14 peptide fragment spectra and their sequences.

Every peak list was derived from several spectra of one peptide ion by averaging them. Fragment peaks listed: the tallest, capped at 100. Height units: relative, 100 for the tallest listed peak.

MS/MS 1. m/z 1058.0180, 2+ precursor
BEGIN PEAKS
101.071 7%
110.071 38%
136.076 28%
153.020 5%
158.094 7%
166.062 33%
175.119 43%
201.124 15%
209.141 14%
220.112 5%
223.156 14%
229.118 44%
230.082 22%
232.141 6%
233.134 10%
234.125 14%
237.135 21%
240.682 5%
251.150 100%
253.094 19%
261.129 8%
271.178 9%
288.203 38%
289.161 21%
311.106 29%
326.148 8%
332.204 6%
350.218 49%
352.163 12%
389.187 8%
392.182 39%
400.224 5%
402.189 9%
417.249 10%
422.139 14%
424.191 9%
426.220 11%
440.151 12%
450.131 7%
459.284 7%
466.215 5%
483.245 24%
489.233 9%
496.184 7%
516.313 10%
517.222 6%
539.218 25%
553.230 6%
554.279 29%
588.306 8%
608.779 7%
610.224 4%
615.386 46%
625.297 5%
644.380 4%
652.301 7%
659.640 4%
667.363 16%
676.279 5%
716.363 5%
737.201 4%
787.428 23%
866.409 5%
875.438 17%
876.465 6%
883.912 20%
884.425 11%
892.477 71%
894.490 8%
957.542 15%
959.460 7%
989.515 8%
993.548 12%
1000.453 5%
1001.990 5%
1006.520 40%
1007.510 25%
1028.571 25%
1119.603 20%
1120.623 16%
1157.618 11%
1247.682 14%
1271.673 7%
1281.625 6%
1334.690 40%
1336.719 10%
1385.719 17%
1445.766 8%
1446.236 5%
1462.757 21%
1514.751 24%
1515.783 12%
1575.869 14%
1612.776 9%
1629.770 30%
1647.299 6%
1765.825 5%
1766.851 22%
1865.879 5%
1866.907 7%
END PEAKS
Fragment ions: 175.119: y1 +R, 232.141: y2 +G, 289.161: y3 +G, 426.220: y4 +H, 483.245: y5 +G, 554.279: y6 +A, 667.363: y7 +L, 892.477: y9 +PQ, 1006.520: y10 +N, 1119.603: y11 +I, 1334.690: y13 +SQ, 229.118: b2 +VE, 392.182: b3 +Y, 539.218: b4 +M[+15.9949], 652.301: b5 +L, 158.094: y1-NH3, 466.215: y5-NH3, 588.306: b5-CH4SO, 1865.879: b17-H2O, 201.124: a2, 422.139: EYM[+15.9949]-H2O internal, 424.191: YM[+15.9949]L internal, 440.151: EYM[+15.9949] internal, 553.230: EYM[+15.9949]L internal, 101.071: Q immonium, 110.071: H immonium, 136.076: Y immonium, 1007.510: y10+i, 1120.623: y11+i, 1866.907: b17-H2O+i
Best hit: VEYM[+15.9949]LQ[+0.9840]SQINPQLAGHGGR, probability 0.98
Modifications: oxidation on M4 and deamidation on Q6

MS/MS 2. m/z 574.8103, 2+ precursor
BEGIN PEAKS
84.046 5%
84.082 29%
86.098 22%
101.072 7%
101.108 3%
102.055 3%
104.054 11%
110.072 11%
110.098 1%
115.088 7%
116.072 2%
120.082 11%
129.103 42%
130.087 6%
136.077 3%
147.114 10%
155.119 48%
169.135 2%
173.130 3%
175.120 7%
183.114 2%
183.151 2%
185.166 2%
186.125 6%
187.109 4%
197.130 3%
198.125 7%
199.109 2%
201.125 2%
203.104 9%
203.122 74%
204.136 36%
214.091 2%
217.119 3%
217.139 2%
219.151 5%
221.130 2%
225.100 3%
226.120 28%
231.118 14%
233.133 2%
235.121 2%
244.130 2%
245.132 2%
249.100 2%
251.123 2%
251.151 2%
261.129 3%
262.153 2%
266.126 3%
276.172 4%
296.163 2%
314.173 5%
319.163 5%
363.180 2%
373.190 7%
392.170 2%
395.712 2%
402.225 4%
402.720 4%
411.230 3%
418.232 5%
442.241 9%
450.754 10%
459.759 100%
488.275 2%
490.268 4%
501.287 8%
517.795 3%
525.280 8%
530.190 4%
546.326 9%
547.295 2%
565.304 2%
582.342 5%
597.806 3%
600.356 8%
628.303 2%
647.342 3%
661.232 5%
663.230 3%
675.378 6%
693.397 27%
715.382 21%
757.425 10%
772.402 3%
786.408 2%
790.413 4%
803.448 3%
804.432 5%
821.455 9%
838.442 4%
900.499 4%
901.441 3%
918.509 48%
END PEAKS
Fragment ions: 147.114: y1 +K, 204.136: y2 +G, 319.163: y3 +D, 418.232: y4 +V, 546.326: y5 +K, 693.397: y6 +F, 821.455: y7 +Q, 411.230: y7^2, 918.509: y8 +P, 459.759: y8^2, 525.280: y9^2 +M, 231.118: b2 +VM, 129.103: y1-H2O, 130.087: y1-NH3, 186.125: y2-H2O, 187.109: y2-NH3, 803.448: y7-H2O, 804.432: y7-NH3, 402.225: y7-H2O^2, 402.720: y7-NH3^2, 900.499: y8-H2O, 450.754: y8-H2O^2, 203.122: a2, 198.125: PQ-CO internal, 226.120: PQ internal, 276.172: FK internal, 373.190: PQF internal, 490.268: FKVD internal, 501.287: PQFK internal, 600.356: PQFKV internal, 715.382: PQFKVD internal, 84.046: Q-NH3 immonium, 84.082: K-NH3 immonium, 101.072: Q immonium, 101.108: K immonium, 104.054: M immonium, 120.082: F immonium
Best hit: VMPQFKVDGK, probability 0.99
Modifications: none

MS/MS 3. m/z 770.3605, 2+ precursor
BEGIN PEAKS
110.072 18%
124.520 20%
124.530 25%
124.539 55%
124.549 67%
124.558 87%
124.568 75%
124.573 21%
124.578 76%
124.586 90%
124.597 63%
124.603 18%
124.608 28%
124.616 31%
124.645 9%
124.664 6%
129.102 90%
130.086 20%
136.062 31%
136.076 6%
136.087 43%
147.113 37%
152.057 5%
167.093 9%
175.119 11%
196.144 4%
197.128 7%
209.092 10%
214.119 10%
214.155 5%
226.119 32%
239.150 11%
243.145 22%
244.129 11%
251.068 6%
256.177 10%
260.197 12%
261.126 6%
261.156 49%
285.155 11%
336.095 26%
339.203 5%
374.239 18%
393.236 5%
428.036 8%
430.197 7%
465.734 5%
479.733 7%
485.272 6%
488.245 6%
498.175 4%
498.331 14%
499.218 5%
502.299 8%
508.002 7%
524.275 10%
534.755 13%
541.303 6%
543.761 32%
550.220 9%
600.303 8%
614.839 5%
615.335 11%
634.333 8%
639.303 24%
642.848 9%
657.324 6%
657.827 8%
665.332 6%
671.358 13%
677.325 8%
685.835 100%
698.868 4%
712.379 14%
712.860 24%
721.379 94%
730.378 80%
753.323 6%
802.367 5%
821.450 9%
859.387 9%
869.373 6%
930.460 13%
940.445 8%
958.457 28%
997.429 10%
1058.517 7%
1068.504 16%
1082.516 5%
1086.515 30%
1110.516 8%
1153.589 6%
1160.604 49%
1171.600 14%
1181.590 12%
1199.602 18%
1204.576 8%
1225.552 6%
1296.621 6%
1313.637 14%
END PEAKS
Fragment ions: 147.113: y1 +K, 261.156: y2 +N, 374.239: y3 +I, 502.299: y4 +Q, 256.177: b2 +VR, 393.236: b3 +H, 524.275: b4 +M, 639.303: b5 +D, 129.102: y1-H2O, 130.086: y1-NH3, 243.145: y2-H2O, 244.129: y2-NH3, 485.272: y4-NH3, 239.150: b2-NH3, 721.379: precursor-H3PO4^2, 110.072: H immonium, 136.076: Y immonium
Best hit: VRHMDY[+79.9663]GVQINK, probability 0.99
Modifications: phosphorylation on Y6

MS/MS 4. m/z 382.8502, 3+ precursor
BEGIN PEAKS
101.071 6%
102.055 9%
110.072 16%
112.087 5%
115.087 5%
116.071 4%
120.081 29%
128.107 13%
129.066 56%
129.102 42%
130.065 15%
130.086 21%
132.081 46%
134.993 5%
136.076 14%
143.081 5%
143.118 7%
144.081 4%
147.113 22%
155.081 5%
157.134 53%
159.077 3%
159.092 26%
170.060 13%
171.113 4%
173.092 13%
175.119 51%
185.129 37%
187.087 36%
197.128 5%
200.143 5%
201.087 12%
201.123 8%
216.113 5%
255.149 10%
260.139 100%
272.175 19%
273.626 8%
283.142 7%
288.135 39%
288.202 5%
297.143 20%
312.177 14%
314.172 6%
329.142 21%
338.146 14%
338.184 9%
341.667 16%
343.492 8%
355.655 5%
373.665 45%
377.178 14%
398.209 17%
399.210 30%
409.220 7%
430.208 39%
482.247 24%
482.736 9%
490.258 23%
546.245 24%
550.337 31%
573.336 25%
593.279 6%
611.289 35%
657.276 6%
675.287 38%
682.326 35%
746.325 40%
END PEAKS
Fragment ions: 175.119: y1 +R, 312.177: y2 +H, 399.210: y3 +S, 546.245: y4 +M[+15.9949], 273.626: y4^2, 675.287: y5 +E, 338.146: y5^2, 746.325: y6 +A, 373.665: y6^2, 430.208: y7^2 +L, 288.135: b2 +TW, 482.247: y4-CH4SO, 611.289: y5-CH4SO, 657.276: y5-H2O, 329.142: y5-H2O^2, 682.326: y6-CH4SO, 341.667: y6-CH4SO^2, 398.209: y7-CH4SO^2, 260.139: a2, 377.178: precursor-NH3^3, 314.172: LAE internal, 102.055: E immonium, 110.072: H immonium, 112.087: R-NH3 immonium, 159.092: W immonium
Best hit: TWLAEM[+15.9949]SHR, probability 0.99
Modifications: oxidation on M6

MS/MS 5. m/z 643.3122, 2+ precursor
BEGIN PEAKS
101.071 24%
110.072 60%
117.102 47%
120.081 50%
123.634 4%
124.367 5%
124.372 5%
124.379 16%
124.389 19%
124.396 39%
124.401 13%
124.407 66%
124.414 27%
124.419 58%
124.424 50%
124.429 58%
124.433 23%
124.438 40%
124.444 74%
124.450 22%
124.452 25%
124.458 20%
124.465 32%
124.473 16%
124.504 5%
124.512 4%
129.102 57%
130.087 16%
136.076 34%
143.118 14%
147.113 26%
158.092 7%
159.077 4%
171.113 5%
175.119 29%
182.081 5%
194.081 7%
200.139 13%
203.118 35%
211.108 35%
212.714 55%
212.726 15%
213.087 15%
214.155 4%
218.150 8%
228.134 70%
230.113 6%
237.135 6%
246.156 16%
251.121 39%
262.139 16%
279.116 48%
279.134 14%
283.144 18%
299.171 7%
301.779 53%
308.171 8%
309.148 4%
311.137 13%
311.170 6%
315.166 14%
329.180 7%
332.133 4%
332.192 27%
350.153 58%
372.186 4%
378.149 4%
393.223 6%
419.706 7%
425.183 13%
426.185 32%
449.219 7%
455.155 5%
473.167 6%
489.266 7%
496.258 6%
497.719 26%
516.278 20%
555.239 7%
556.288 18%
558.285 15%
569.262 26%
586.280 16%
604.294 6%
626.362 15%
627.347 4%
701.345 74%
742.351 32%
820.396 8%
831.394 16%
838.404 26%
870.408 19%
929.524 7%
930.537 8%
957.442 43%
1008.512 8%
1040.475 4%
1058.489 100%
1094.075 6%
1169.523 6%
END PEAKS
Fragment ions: 175.119: y1 +R, 246.156: y2 +A, 393.223: y3 +F, 556.288: y4 +Y, 742.351: y6 +GE, 870.408: y7 +Q, 957.442: y8 +S, 1058.489: y9 +T, 228.134: b2 +VQ, 329.180: b3 +T, 1040.475: b9, 158.092: y1-NH3, 1169.523: y10-NH3, 211.108: b2-NH3, 311.170: b3-H2O, 200.139: a2, 101.071: Q immonium, 120.081: F immonium, 136.076: Y immonium
Best hit: VQTSQGEYFAR, probability 0.99
Modifications: none

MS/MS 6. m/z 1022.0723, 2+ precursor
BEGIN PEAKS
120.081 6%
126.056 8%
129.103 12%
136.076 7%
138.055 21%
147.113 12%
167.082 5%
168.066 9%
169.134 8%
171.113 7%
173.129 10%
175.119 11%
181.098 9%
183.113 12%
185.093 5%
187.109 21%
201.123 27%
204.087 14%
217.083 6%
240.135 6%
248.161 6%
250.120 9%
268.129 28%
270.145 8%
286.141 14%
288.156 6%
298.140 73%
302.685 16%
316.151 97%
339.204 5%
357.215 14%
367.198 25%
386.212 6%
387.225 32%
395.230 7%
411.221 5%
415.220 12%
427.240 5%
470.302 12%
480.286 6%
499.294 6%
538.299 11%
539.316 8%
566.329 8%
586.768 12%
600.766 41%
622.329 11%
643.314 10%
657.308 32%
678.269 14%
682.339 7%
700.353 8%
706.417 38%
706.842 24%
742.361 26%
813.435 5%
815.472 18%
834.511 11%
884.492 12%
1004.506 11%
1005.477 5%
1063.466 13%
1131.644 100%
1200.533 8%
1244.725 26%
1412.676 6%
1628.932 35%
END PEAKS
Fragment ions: 147.113: y1 +K, 248.161: y2 +T, 395.230: y3 +F, 706.417: y6 +PTL, 834.511: y7 +K, 1131.644: y10 +PAE, 566.329: y10^2, 1244.725: y11 +L, 1628.932: y15, 201.123: b2 +VT, 316.151: b3 +D, 415.220: b4 +V, 700.353: b7 +PST, 129.103: y1-H2O, 183.113: b2-H2O, 298.140: b3-H2O, 682.339: b7-H2O, 173.129: a2, 288.156: a3, 387.225: a4, 167.082: PS-H2O internal, 185.093: PS internal, 217.083: TD internal, 268.129: PST-H2O internal, 286.141: PST internal, 411.221: LPAE internal, 120.081: F immonium
Best hit: VTDVPSTVLPAEKPTLFTK, probability 0.99
Modifications: none

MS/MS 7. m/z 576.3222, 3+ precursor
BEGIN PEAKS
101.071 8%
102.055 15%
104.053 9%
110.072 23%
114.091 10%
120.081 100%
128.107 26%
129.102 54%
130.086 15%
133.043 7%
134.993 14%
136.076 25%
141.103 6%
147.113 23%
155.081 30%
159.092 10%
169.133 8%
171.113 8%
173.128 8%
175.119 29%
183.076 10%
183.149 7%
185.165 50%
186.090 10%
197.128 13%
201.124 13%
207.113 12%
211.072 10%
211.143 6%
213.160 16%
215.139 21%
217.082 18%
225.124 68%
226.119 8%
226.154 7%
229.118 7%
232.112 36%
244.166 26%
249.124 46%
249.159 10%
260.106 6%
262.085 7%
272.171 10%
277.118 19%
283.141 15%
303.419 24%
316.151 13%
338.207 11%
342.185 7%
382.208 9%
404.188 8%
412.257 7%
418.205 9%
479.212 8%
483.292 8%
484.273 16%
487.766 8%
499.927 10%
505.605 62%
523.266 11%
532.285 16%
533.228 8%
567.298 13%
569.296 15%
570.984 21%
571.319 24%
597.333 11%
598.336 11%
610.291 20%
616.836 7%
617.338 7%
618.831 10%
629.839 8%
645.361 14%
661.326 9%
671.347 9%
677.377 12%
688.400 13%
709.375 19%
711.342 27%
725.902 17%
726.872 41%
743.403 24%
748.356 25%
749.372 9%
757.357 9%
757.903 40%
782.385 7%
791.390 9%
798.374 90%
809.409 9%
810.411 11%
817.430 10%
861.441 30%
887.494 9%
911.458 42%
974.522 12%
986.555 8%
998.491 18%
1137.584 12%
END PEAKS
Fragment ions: 175.119: y1 +R, 404.188: y3 +ND, 532.285: y4 +K, 645.361: y5 +I, 887.494: y7 +EL, 986.555: y8 +V, 567.298: y9^2 +M[+15.9949], 616.836: y10^2 +V, 709.375: y12^2 +GQ, 757.903: y13^2 +P, 505.605: y13^3, 213.160: b2 +VL, 677.377: y12-CH4SO^2, 725.902: y13-CH4SO^2, 185.165: a2, 101.071: Q immonium, 102.055: E immonium, 104.053: M immonium, 617.338: y10^2+i
Best hit: VLPGQVM[+15.9949]VELIKNDR, probability 0.90
Modifications: oxidation on M7

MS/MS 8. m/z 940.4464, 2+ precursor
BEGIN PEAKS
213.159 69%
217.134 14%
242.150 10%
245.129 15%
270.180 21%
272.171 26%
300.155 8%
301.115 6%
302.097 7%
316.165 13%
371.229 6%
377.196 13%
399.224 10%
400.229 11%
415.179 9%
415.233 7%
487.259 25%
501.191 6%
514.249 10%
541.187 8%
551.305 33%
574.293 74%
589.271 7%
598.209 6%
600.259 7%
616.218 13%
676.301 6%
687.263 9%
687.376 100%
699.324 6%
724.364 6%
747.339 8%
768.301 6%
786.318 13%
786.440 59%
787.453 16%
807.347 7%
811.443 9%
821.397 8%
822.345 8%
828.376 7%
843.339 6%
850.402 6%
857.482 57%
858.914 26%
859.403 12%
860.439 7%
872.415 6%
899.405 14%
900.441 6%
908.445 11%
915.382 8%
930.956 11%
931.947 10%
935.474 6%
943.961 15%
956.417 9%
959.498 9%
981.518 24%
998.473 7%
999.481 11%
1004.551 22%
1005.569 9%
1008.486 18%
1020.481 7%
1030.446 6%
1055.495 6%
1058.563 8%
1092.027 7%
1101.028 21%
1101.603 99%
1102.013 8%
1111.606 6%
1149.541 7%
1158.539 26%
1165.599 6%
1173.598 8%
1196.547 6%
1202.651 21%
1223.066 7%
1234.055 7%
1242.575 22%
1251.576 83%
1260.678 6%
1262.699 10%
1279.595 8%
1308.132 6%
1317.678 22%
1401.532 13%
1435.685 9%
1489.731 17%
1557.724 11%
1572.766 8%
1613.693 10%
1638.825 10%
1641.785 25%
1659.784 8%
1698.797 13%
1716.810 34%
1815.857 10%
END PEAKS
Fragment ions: 272.171: y2 +PR, 400.229: y3 +Q, 487.259: y4 +S, 574.293: y5 +S, 687.376: y6 +L, 786.440: y7 +V, 857.482: y8 +A, 1004.551: y9 +F, 1101.603: y10 +P, 551.305: y10^2, 1202.651: y11 +T, 1317.678: y12 +D, 1489.731: y14 +GD, 1572.766: y15-CH4SO, 1659.784: y16-CH4SO, 1716.810: y17-CH4SO, 1030.446: b11-CH4SO, 1641.785: b17-CH4SO, 908.445: precursor-CH4SO^2, 316.165: PFA internal, 371.229: AVLS internal, 415.233: PFAV internal, 787.453: y7+i, 1005.569: y9+i
Best hit: VGSM[+15.9949]GDDTPFAVLSSQPR, probability 0.99
Modifications: oxidation on M4

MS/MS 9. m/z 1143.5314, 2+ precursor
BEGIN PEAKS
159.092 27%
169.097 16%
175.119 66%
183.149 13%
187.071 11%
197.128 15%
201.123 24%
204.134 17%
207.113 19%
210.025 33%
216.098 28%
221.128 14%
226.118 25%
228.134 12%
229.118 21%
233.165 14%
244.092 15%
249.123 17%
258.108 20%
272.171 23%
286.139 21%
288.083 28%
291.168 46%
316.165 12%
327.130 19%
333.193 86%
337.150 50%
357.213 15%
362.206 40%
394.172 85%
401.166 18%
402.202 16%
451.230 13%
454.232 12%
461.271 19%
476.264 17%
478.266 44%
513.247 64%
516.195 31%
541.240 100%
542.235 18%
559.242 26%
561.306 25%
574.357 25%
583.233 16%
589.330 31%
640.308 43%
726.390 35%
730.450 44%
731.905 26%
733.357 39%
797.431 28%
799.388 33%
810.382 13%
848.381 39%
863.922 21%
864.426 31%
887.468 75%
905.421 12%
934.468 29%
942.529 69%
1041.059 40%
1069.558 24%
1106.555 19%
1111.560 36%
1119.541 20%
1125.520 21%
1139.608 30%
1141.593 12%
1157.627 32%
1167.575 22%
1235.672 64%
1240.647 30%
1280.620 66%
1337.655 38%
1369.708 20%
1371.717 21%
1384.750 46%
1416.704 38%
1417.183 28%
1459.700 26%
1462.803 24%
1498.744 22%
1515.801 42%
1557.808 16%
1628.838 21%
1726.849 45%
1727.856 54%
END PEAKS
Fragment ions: 204.134: y2 +GK, 291.168: y3 +S, 589.330: y6 +AVQ, 726.390: y7 +H, 797.431: y8 +A, 1139.608: y12, 1240.647: y13 +T, 1369.708: y14 +E, 1498.744: y15 +E, 1726.849: y17 +PM, 863.922: y17^2, 402.202: y4-NH3, 561.306: y12-H2O^2, 864.426: y17^2+i, 1727.856: y17+i
Best hit: VDEN[+0.9840]TPMEETASALAHAVQSGK, probability 0.90
Modifications: deamidation on N4

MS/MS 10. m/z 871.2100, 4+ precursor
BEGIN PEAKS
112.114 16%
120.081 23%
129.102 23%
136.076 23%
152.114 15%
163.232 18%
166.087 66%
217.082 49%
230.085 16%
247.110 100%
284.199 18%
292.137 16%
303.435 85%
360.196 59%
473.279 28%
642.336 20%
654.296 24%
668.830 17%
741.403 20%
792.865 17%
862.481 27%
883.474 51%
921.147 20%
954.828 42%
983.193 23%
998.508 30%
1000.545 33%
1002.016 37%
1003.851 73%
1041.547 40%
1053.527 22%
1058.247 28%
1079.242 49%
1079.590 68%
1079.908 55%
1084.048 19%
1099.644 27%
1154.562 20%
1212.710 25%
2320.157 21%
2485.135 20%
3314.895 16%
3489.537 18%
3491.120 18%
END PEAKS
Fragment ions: 654.296: y6, 1154.562: y11, 921.147: y26^3, 954.828: y27^3 +T, 1003.851: y28^3 +F, 1041.547: y29^3 +L, 1079.242: y30^3 +L, 247.110: b2 +VM[+15.9949], 360.196: b3 +L, 473.279: b4 +L, 120.081: F immonium, 1079.590: y30^3+i, 1079.908: y30^3+2i
Best hit: VM[+15.9949]LLFTNPTDVERLVEGGVKITSVNVGGM[+15.9949]AFR, probability 0.90
Modifications: oxidation on M2 and oxidation on M29

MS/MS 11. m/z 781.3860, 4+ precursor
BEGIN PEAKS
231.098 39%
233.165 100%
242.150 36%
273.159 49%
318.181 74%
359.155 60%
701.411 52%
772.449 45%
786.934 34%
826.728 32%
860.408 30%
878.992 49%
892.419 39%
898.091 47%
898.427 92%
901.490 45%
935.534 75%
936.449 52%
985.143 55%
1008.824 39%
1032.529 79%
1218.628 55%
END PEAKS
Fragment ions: 701.411: y6, 772.449: y7 +A, 901.490: y8 +E, 1032.529: y9 +M, 1218.628: y11 +SV, 898.091: y24^3, 318.181: b3 +VAF, 898.427: y24^3+i
Best hit: VAFINTGFLDRTGDEMHSVMEAGPMLRK, probability 0.90
Modifications: none

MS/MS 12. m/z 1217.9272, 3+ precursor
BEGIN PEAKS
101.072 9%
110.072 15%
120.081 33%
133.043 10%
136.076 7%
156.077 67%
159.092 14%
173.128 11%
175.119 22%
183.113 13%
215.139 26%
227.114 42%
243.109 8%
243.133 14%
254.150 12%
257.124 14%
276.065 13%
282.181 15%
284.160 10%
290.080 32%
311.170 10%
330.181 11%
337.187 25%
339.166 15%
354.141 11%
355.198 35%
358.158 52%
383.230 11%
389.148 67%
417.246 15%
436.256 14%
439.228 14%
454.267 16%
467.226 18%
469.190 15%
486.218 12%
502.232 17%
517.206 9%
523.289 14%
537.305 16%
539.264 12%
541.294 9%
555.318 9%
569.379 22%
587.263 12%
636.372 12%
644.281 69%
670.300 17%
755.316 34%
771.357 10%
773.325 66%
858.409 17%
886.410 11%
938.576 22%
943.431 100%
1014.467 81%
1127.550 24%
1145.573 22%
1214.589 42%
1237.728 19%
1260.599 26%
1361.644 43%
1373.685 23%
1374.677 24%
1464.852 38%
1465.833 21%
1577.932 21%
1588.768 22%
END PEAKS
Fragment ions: 156.077: y1 +H, 227.114: y2 +A, 358.158: y3 +M, 486.218: y4 +Q, 587.263: y5 +T, 644.281: y6 +G, 773.325: y7 +E, 886.410: y8 +I, 943.431: y9 +G, 1014.467: y10 +A, 1127.550: y11 +I, 1214.589: y12 +S, 1361.644: y13 +F, 1588.768: y16 +GGI, 469.190: y4-NH3, 755.316: y7-H2O, 183.113: b2-H2O, 282.181: b3-H2O, 383.230: b4-H2O, 454.267: b5-H2O, 541.294: b6-H2O, 173.128: a2, 215.139: IE-CO internal, 243.109: QGG internal, 243.133: IE internal, 257.124: QQ internal, 290.080: C[+57.0215]E internal, 389.148: C[+57.0215]EV internal, 502.232: LC[+57.0215]EV internal, 517.206: C[+57.0215]EVQ internal, 101.072: Q immonium, 110.072: H immonium, 120.081: F immonium, 133.043: C(cam) immonium
Best hit: VTVTASLGEETAFLC[+57.0215]EVQQGGIFSIAGIEGTQMAH, probability 0.90
Modifications: carbamidomethylation on C15

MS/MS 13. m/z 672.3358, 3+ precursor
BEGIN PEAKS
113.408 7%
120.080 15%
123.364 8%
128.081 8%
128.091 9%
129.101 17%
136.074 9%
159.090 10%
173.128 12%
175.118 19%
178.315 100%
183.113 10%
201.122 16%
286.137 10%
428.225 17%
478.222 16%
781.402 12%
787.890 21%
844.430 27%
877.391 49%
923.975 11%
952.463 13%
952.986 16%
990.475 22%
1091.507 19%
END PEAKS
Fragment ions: 175.118: y1 +R, 478.222: y4 +TSN[+0.9840], 877.391: y8, 990.475: y9 +L, 201.122: b2 +VT, 183.113: b2-H2O, 173.128: a2, 286.137: LGD internal
Best hit: VTPDEVSPVTLGDNLTSN[+0.9840]R, probability 0.90
Modifications: deamidation on N18

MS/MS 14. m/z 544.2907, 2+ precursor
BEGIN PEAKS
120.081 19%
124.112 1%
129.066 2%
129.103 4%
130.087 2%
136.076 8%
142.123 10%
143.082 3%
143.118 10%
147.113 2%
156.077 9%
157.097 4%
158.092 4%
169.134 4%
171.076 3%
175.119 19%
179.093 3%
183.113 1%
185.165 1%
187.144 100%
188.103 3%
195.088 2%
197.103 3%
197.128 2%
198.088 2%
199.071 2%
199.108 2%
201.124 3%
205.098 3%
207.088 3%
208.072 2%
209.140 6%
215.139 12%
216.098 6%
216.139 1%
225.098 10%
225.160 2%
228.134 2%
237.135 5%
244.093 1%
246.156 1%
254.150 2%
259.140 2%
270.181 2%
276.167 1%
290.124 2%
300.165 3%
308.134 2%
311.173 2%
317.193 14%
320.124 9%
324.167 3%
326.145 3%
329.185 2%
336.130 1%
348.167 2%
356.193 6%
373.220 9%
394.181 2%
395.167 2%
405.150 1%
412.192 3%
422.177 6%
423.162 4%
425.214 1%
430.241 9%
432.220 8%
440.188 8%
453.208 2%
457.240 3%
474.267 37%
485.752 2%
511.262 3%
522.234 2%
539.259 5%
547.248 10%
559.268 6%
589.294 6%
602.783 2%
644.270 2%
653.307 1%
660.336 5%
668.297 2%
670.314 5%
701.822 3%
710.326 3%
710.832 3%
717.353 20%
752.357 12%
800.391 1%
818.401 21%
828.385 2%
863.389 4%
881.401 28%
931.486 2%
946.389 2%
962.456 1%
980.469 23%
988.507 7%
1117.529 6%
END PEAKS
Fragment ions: 175.119: y1 +R, 246.156: y2 +A, 317.193: y3 +A, 432.220: y4 +D, 547.248: y5 +D, 660.336: y6 +I, 717.353: y7 +G, 818.401: y8 +T, 931.486: y9 +L, 988.507: y10 +G, 157.097: b2 +VG, 270.181: b3 +L, 158.092: y1-NH3, 300.165: y3-NH3, 800.391: y8-H2O, 457.240: y9-H2O^2, 485.752: y10-H2O^2, 129.103: a2, 329.185: GLTG internal
Best hit: VGLTGIDDAAR, probability 0.99
Modifications: none

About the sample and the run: Sample from Escherichia coli. Acquired with HCD fragmentation.